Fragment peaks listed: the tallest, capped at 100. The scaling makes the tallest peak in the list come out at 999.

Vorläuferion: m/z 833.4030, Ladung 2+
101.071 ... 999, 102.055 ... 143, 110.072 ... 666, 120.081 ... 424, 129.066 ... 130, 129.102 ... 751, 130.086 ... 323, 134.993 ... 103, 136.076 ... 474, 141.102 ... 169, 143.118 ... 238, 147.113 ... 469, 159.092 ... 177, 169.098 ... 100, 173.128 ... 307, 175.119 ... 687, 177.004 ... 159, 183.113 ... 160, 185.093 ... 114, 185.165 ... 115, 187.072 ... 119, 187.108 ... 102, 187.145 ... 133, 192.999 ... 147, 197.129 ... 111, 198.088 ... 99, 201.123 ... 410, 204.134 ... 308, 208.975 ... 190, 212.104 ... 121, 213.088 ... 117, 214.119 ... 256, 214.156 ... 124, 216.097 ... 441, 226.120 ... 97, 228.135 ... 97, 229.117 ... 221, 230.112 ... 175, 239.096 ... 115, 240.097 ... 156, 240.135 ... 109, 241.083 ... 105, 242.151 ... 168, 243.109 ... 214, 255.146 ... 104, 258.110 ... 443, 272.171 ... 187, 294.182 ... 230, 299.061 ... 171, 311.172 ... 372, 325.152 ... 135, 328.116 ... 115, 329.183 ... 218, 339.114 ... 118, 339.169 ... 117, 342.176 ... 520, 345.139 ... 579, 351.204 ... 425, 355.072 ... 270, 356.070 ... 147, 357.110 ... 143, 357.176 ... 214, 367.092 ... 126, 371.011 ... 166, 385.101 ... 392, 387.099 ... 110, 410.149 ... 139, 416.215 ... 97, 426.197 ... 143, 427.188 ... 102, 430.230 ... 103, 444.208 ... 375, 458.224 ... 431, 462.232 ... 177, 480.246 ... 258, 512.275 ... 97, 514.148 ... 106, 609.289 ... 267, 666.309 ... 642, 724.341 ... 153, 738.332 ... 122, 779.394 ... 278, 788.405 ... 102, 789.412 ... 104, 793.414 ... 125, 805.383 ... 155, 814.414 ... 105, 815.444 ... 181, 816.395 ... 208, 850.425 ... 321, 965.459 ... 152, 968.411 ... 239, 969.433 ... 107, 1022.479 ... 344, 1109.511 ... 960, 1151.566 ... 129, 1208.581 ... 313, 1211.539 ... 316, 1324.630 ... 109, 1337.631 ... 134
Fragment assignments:
m/z 147.113: y1
m/z 294.182: y2
m/z 480.246: y3
m/z 609.289: y4
m/z 666.309: y5
m/z 779.394: y6
m/z 850.425: y7
m/z 965.459: y8
m/z 1022.479: y9
m/z 1109.511: y10
m/z 1208.581: y11
m/z 1337.631: y12
m/z 201.123: b2
m/z 329.183: b3
m/z 458.224: b4
m/z 129.102: y1-H2O
m/z 130.086: y1-NH3
m/z 462.232: y3-H2O
m/z 724.341: y13-H2O++
m/z 183.113: b2-H2O
m/z 311.172: b3-H2O
m/z 173.128: a2
m/z 430.230: a4
m/z 242.151: ALG internal
m/z 339.169: QEV-H2O internal
m/z 345.139: SQE internal
m/z 357.176: QEV internal
m/z 444.208: SQEV internal
m/z 101.071: immonium Q
m/z 102.055: immonium E
m/z 120.081: immonium F
Call: ISQEVSGDALGEE[Carbamidomethyl]FK
Assignment confidence: 35%
Close rivals: LSQEVSGDALGEE[Carbamidomethyl]FK - 35%

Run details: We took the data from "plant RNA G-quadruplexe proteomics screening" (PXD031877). The sample was prepared from Arabidopsis thaliana. Sample conditions: material: 7-day-old seedling lysate. Enzyme: trypsin. The measurements were made on Q Exactive HF-X.